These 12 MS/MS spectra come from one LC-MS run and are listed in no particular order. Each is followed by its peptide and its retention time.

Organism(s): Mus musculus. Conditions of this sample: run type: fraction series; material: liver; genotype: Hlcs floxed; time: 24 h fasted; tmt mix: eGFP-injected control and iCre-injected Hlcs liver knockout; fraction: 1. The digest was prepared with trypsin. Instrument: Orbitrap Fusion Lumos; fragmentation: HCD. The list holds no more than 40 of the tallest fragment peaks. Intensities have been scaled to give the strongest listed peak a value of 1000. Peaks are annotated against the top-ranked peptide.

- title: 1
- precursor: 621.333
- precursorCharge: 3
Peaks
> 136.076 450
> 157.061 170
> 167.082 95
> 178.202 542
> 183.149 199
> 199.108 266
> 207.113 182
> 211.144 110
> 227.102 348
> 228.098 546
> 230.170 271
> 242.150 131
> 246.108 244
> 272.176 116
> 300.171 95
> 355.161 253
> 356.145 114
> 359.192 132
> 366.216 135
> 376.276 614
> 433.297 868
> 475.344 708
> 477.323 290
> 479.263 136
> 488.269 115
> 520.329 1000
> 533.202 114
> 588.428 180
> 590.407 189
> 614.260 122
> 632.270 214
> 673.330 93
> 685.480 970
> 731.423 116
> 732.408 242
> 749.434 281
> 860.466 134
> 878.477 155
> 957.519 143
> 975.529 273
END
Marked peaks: 376.276 (y1 +K[+229.1629]), 433.297 (y2 +G), 520.329 (y3 +S), 749.434 (y5 +QT), 878.477 (y6 +E), 975.529 (y7 +P), 488.269 (y7^2), 246.108 (b3 +SSA), 359.192 (b4 +L), 673.330 (b6 +QW), 731.423 (y5-18), 732.408 (y5-17), 366.216 (y5-18^2), 860.466 (y6-18), 957.519 (y7-18), 479.263 (y7-18^2), 157.061 (b2-18), 228.098 (b3-18), 199.108 (int. TP), 227.102 (int. PE), 242.150 (int. LQ), 272.176 (int. WL-28), 300.171 (int. WL), 355.161 (int. PEQ), 230.170 (cleaved tag)
Best hit: SSALQWLTPEQTSGK[+229.1629] (confidence 0.99)
Elution time: 47.1 minutes

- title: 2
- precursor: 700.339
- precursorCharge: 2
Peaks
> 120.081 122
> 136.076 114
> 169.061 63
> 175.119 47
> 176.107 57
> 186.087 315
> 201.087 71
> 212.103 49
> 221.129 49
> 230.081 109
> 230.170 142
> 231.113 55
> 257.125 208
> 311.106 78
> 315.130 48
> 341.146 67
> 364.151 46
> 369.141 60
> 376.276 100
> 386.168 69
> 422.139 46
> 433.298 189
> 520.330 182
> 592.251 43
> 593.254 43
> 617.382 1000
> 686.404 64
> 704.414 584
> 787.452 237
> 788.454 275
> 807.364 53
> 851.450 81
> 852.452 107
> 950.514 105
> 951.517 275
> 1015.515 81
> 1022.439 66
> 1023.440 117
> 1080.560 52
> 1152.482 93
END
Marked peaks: 376.276 (y1 +K[+229.1629]), 433.298 (y2 +G), 520.330 (y3 +S), 617.382 (y4 +P), 704.414 (y5 +S), 851.450 (y6 +M[+15.9949]), 186.087 (b2 +AN), 257.125 (b3 +A), 386.168 (b4 +E), 686.404 (y5-18), 787.452 (y6-64), 950.514 (y7-64), 169.061 (b2-17), 369.141 (b4-17), 201.087 (int. AE), 311.106 (int. YM[+15.9949]), 315.130 (int. NAE), 364.151 (int. AEY), 136.076 (imm Y), 230.170 (cleaved tag)
Best hit: ANAEYM[+15.9949]SPSGK[+229.1629] (confidence 0.99)
Elution time: 8.7 minutes

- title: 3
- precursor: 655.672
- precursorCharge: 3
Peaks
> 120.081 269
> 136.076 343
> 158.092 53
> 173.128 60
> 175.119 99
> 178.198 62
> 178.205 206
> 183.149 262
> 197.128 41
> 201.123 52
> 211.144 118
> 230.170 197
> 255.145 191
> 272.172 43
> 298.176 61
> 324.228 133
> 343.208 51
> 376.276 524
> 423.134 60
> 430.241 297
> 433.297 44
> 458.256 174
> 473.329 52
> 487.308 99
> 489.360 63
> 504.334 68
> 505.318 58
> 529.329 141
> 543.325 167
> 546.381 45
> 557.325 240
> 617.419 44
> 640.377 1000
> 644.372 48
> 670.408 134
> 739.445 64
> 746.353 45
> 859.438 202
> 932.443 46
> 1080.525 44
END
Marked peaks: 175.119 (y1 +R), 272.172 (y2 +P), 343.208 (y3 +A), 430.241 (y4 +S), 543.325 (y5 +I), 640.377 (y6 +P), 739.445 (y7 +V), 211.144 (b2 +LP), 324.228 (b3 +I), 859.438 (b7), 158.092 (y1-17), 255.145 (y2-17), 183.149 (a2), 173.128 (int. IS-28), 197.128 (int. VP), 201.123 (int. IS), 298.176 (int. PIS), 423.134 (int. C[+57.0215]FD), 746.353 (int. PIIC[+57.0215]FD), 120.081 (imm F), 136.076 (imm Y)
Best hit: LPIIC[+57.0215]FDYGM[+15.9949]VPISAPR (confidence 0.99)
Elution time: 60.1 minutes

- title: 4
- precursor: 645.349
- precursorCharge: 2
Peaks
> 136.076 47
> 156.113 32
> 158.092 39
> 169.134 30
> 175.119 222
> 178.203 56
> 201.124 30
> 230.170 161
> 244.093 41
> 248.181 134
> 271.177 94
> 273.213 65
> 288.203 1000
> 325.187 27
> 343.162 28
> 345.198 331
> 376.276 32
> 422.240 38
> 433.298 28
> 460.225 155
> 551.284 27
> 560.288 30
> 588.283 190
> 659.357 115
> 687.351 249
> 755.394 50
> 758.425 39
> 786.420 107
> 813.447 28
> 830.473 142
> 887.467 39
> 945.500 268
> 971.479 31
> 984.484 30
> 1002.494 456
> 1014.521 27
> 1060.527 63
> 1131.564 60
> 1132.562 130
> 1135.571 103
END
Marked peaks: 175.119 (y1 +R), 288.203 (y2 +L), 830.473 (y7), 945.500 (y8 +D), 345.198 (b1 +[+229.1629]-N[+0.9840]), 460.225 (b2 +D), 588.283 (b3 +Q), 687.351 (b4 +V), 786.420 (b5 +V), 887.467 (b6 +T), 1002.494 (b7 +D), 158.092 (y1-17), 271.177 (y2-17), 813.447 (y7-17), 984.484 (b7-18), 560.288 (a3), 659.357 (a4), 758.425 (a5), 201.124 (int. VT), 244.093 (int. DQ), 343.162 (int. DQV), 230.170 (cleaved tag)
Best hit: [+229.1629]-N[+0.9840]DQVVTDLR (confidence 0.99)
Elution time: 22.2 minutes

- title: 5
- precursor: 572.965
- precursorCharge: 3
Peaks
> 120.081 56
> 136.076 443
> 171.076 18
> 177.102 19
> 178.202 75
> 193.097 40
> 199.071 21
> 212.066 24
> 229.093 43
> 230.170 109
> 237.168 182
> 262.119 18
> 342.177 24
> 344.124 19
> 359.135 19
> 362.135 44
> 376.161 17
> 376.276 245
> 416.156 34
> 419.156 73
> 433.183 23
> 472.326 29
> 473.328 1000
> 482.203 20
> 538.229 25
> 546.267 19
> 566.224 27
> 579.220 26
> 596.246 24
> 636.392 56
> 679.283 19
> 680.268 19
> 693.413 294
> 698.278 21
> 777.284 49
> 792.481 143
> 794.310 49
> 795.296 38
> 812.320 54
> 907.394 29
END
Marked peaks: 376.276 (y1 +K[+229.1629]), 473.328 (y2 +P), 237.168 (y2^2), 636.392 (y3 +Y), 693.413 (y4 +G), 792.481 (y5 +V), 698.278 (b6), 812.320 (b7 +N), 199.071 (b2-18), 362.135 (b3-18), 419.156 (b4-18), 566.224 (b5-18), 680.268 (b6-18), 794.310 (b7-18), 795.296 (b7-17), 907.394 (b8-18), 229.093 (int. NN), 262.119 (int. FN), 342.177 (int. NNI), 376.161 (int. FNN), 433.183 (int. GFNN), 482.203 (int. YGFN), 120.081 (imm F), 136.076 (imm Y), 230.170 (cleaved tag)
Best hit: ESYGFNNIVGYPK[+229.1629] (confidence 0.99)
Elution time: 46.3 minutes

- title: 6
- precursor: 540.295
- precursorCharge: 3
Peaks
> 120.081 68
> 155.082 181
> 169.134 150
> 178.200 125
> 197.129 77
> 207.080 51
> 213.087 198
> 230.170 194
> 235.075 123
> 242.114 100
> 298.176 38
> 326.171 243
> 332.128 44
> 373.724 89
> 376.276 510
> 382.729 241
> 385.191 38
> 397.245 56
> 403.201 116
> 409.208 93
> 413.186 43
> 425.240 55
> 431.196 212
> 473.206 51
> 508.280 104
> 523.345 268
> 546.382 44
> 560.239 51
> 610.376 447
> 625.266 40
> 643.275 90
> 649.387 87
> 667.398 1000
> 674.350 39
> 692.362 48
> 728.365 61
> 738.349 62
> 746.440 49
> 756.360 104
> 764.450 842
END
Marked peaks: 376.276 (y1 +K[+229.1629]), 523.345 (y2 +F), 610.376 (y3 +S), 667.398 (y4 +G), 764.450 (y5 +P), 382.729 (y5^2), 235.075 (b2 +M[+15.9949]S), 332.128 (b3 +P), 431.196 (b4 +V), 643.275 (b6 +PD), 756.360 (b7 +L), 649.387 (y4-18), 746.440 (y5-18), 373.724 (y5-18^2), 413.186 (b4-18), 625.266 (b6-18), 692.362 (b7-64), 738.349 (b7-18), 207.080 (a2), 403.201 (a4), 728.365 (a7), 155.082 (int. PG), 169.134 (int. PV-28), 197.129 (int. PV), 213.087 (int. PD), 242.114 (int. PGS), 326.171 (int. PDL), 409.208 (int. PVPD), 425.240 (int. VPDL), 120.081 (imm F), 230.170 (cleaved tag)
Best hit: M[+15.9949]SPVPDLVPGSFK[+229.1629] (confidence 0.99)
Elution time: 48.3 minutes

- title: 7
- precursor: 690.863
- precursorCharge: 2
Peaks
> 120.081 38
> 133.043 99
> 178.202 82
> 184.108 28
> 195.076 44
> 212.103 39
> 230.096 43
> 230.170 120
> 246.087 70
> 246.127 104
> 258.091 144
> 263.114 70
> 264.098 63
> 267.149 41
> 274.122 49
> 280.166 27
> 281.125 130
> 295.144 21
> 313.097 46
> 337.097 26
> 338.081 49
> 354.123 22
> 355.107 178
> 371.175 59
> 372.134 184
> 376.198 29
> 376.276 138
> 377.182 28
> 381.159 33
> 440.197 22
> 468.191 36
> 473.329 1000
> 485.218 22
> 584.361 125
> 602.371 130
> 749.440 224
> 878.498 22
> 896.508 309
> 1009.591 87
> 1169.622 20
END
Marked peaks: 376.276 (y1 +K[+229.1629]), 473.329 (y2 +P), 602.371 (y3 +E), 749.440 (y4 +F), 896.508 (y5 +F), 1009.591 (y6 +I), 1169.622 (y7 +C[+57.0215]), 212.103 (b2 +NP), 372.134 (b3 +C[+57.0215]), 485.218 (b4 +I), 584.361 (y3-18), 878.498 (y5-18), 195.076 (b2-17), 354.123 (b3-18), 355.107 (b3-17), 468.191 (b4-17), 184.108 (a2), 230.096 (int. PC[+57.0215]-28), 246.127 (int. C[+57.0215]I-28), 258.091 (int. PC[+57.0215]), 267.149 (int. FF-28), 274.122 (int. C[+57.0215]I), 295.144 (int. FF), 371.175 (int. PC[+57.0215]I), 120.081 (imm F), 133.043 (imm C(cam)), 230.170 (cleaved tag)
Best hit: NPC[+57.0215]IFFEPK[+229.1629] (confidence 0.99)
Elution time: 42.3 minutes

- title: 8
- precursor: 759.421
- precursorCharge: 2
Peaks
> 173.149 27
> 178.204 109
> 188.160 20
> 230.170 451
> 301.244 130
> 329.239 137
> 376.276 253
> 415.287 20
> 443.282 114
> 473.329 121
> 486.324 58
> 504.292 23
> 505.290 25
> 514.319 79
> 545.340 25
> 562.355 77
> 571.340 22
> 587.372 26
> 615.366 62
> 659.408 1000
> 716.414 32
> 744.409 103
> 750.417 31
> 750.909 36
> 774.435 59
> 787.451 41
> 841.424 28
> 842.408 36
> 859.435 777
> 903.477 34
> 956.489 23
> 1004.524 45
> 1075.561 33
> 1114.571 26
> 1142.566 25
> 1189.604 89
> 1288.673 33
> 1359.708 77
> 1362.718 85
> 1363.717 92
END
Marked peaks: 376.276 (y1 +K[+229.1629]), 562.355 (y2 +W), 659.408 (y3 +P), 774.435 (y4 +D), 903.477 (y5 +E), 1004.524 (y6 +T), 1075.561 (y7 +A), 1189.604 (y8 +N), 329.239 (b1 +[+229.1629]-V), 443.282 (b2 +N), 514.319 (b3 +A), 615.366 (b4 +T), 744.409 (b5 +E), 859.435 (b6 +D), 956.489 (b7 +P), 1142.566 (b8 +W), 841.424 (b6-18), 842.408 (b6-17), 301.244 (a1), 415.287 (a2), 486.324 (a3), 587.372 (a4), 716.414 (a5), 1114.571 (a8), 750.417 (p-18^2), 750.909 (p-17^2), 230.170 (cleaved tag)
Best hit: [+229.1629]-VNATEDPWK[+229.1629] (confidence 0.99)
Elution time: 31.5 minutes

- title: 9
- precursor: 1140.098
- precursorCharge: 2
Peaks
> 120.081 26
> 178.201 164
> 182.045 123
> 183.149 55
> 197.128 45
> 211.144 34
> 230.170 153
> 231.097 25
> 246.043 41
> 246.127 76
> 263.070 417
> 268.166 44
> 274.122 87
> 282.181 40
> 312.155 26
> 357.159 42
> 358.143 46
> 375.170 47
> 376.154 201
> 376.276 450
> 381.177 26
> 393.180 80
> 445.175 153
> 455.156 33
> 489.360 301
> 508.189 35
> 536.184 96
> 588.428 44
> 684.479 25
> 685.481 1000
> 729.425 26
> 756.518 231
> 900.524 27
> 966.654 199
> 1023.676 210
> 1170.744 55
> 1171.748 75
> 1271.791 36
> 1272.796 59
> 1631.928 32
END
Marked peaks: 376.276 (y1 +K[+229.1629]), 489.360 (y2 +I), 588.428 (y3 +V), 685.481 (y4 +P), 756.518 (y5 +A), 966.654 (y7 +PL), 1023.676 (y8 +G), 1170.744 (y9 +F), 1271.791 (y10 +T), 263.070 (b2 +DM[+15.9949]), 376.154 (b3 +L), 536.184 (b4 +C[+57.0215]), 312.155 (b3-64), 358.143 (b3-18), 508.189 (a4), 183.149 (int. PL-28), 197.128 (int. PV), 211.144 (int. PL), 231.097 (int. TE), 246.127 (int. LC[+57.0215]-28), 268.166 (int. GPL), 274.122 (int. LC[+57.0215]), 282.181 (int. PLA), 357.159 (int. C[+57.0215]IT-18), 375.170 (int. C[+57.0215]IT), 120.081 (imm F), 230.170 (cleaved tag), 1171.748 (y9+i)
Best hit: DM[+15.9949]LC[+57.0215]ITEETFGPLAPVIK[+229.1629] (confidence 0.99)
Elution time: 60.7 minutes

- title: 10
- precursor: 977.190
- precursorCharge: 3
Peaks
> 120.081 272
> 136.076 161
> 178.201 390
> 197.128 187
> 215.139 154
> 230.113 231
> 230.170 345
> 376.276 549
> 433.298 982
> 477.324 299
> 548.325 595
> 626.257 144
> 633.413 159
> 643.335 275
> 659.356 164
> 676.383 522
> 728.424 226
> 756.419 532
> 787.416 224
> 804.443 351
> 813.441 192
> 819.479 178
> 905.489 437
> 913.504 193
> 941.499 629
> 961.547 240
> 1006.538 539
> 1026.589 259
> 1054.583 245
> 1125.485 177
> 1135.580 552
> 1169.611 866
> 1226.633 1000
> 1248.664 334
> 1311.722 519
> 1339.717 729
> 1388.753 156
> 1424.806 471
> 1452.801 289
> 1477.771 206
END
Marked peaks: 376.276 (y1 +K[+229.1629]), 433.298 (y2 +G), 548.325 (y3 +D), 676.383 (y4 +Q), 804.443 (y5 +Q), 905.489 (y6 +T), 1006.538 (y7 +T), 1135.580 (y8 +E), 1248.664 (y9 +L), 1477.771 (y11 +TQ), 643.335 (b5), 756.419 (b6 +I), 813.441 (b7 +G), 941.499 (b8 +Q), 1054.583 (b9 +I), 1169.611 (b10 +D), 1226.633 (b11 +G), 1339.717 (b12 +L), 1452.801 (b13 +I), 659.356 (y4-17), 787.416 (y5-17), 120.081 (b2-17^2), 728.424 (a6), 913.504 (a8), 1026.589 (a9), 1311.722 (a12), 1424.806 (a13), 197.128 (int. IT-18), 215.139 (int. IT), 230.113 (int. TQ), 230.170 (cleaved tag)
Best hit: RVQQMIGQIDGLITQLETTQQDGK[+229.1629] (confidence 0.99)
Elution time: 63.9 minutes

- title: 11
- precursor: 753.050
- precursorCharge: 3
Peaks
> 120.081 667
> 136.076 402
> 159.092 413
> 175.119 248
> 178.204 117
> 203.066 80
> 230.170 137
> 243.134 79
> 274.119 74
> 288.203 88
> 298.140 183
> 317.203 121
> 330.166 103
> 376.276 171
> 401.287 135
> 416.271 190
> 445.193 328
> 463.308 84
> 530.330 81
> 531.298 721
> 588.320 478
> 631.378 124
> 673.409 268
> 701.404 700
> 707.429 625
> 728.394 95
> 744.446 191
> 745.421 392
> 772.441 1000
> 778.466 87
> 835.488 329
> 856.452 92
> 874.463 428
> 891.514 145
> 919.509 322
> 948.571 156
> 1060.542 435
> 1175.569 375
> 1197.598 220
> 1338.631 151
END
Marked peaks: 175.119 (y1 +R), 288.203 (y2 +I), 401.287 (y3 +L), 530.330 (y4 +E), 631.378 (y5 +T), 745.421 (y6 +N), 874.463 (y7 +E), 1060.542 (y8 +W), 1175.569 (y9 +D), 1338.631 (y10 +Y), 317.203 (b1 +[+229.1629]-S), 416.271 (b2 +V), 531.298 (b3 +N[+0.9840]), 588.320 (b4 +G), 701.404 (b5 +L), 772.441 (b6 +A), 919.509 (b7 +F), 1197.598 (b9 +YD), 728.394 (y6-17), 856.452 (y7-18), 673.409 (a5), 744.446 (a6), 891.514 (a7), 243.134 (int. EL), 120.081 (imm F), 136.076 (imm Y), 159.092 (imm W), 230.170 (cleaved tag)
Best hit: [+229.1629]-SVN[+0.9840]GLAFYDWENTELIR (confidence 0.99)
Elution time: 61.7 minutes

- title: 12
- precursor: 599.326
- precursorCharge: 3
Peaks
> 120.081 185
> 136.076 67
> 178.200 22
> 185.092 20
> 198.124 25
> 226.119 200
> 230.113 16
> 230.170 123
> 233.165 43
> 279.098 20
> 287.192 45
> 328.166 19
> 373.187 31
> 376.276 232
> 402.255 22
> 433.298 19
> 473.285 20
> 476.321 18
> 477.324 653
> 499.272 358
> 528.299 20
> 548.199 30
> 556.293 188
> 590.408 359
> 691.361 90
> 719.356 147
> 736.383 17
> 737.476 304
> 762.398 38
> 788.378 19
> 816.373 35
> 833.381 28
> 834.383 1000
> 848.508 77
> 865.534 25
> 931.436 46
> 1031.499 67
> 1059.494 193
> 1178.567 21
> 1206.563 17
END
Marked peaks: 376.276 (y1 +K[+229.1629]), 477.324 (y2 +T), 590.408 (y3 +I), 737.476 (y4 +F), 865.534 (y5 +Q), 287.192 (b1 +[+229.1629]-G), 499.272 (b3 +PN[+0.9840]), 556.293 (b4 +G), 719.356 (b5 +Y), 834.383 (b6 +D), 931.436 (b7 +P), 1059.494 (b8 +Q), 1206.563 (b9 +F), 848.508 (y5-17), 473.285 (y6-17^2), 816.373 (b6-18), 528.299 (a4), 691.361 (a5), 1031.499 (a8), 1178.567 (a9), 198.124 (int. PQ-28), 226.119 (int. PQ), 279.098 (int. YD), 373.187 (int. PQF), 548.199 (int. PN[+0.9840]GYD), 120.081 (imm F), 136.076 (imm Y), 230.170 (cleaved tag)
Best hit: [+229.1629]-GPN[+0.9840]GYDPQFITK[+229.1629] (confidence 0.98)
Elution time: 39.5 minutes